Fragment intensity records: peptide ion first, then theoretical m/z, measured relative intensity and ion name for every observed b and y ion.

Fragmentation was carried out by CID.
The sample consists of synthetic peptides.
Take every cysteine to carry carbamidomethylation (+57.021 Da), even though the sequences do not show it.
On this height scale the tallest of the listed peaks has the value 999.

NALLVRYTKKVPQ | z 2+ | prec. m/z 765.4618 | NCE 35
244.129 [270] (y2)
299.171 [20] (b3)
343.198 [57] (y3)
350.721 [3] (y6++)
412.255 [9] (b4)
432.253 [4] (y7++)
466.272 [5] (b8++)
471.293 [43] (y4)
511.324 [7] (b5)
530.319 [8] (b9++)
594.367 [150] (b10++)
599.388 [39] (y5)
616.380 [36] (y10++)
643.901 [723] (b11++)
667.425 [54] (b6)
672.922 [62] (y11++)
692.427 [135] (b12++)
700.435 [44] (y6)
830.488 [61] (b7)
863.499 [22] (y7)
931.536 [68] (b8)
1019.600 [33] (y8)
1059.631 [168] (b9)
1118.668 [29] (y9)
1187.726 [185] (b10)
1231.752 [21] (y10)
1286.794 [999] (b11)
1344.836 [7] (y11)
1383.847 [20] (b12)

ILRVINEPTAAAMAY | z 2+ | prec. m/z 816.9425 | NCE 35
253.118 [30] (y2)
383.277 [49] (b3)
384.159 [63] (y3)
455.196 [47] (y4)
468.287 [4] (b8++)
482.345 [26] (b4)
518.811 [14] (b9++)
526.233 [35] (y5)
554.330 [33] (b10++)
589.848 [80] (b11++)
595.429 [104] (b5)
597.270 [24] (y6)
625.367 [476] (b12++)
690.887 [515] (b13++)
698.318 [9] (y7)
703.858 [45] (y13++)
709.472 [99] (b6)
726.406 [999] (b14++)
760.401 [6] (y14++)
795.371 [226] (y8)
838.515 [319] (b7)
924.413 [45] (y9)
935.567 [13] (b8)
1036.615 [62] (b9)
1038.456 [64] (y10)
1107.652 [150] (b10)
1151.540 [21] (y11)
1178.689 [217] (b11)
1249.726 [254] (b12)
1250.609 [142] (y12)
1380.767 [62] (b13)
1406.710 [7] (y13)
1451.804 [8] (b14)
1519.794 [1] (y14)

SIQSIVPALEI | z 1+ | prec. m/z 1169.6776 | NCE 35
329.182 [4] (b3)
374.229 [7] (y3)
416.214 [3] (b4)
445.266 [4] (y4)
529.298 [37] (b5)
542.318 [999] (y5)
628.366 [330] (b6)
641.387 [261] (y6)
725.419 [21] (b7)
754.471 [5] (y7)
796.456 [66] (b8)
841.503 [11] (y8)
909.540 [450] (b9)
969.562 [67] (y9)
1038.583 [606] (b10)
1082.646 [2] (y10)

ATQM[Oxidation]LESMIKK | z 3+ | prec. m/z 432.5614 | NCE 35
138.108 [2] (y2++)
147.113 [101] (y1)
173.092 [169] (b2)
194.650 [6] (y3++)
260.170 [23] (y4++)
275.208 [26] (y2)
301.151 [24] (b3)
368.207 [28] (y6++)
388.292 [68] (y3)
498.267 [391] (y8++)
519.332 [28] (y4)
561.270 [31] (b5)
562.296 [999] (y9++)
575.286 [62] (b10++)
606.364 [50] (y5)
612.820 [254] (y10++)
690.313 [10] (b6)
735.407 [129] (y6)
995.526 [1] (y8)
1021.469 [14] (b9)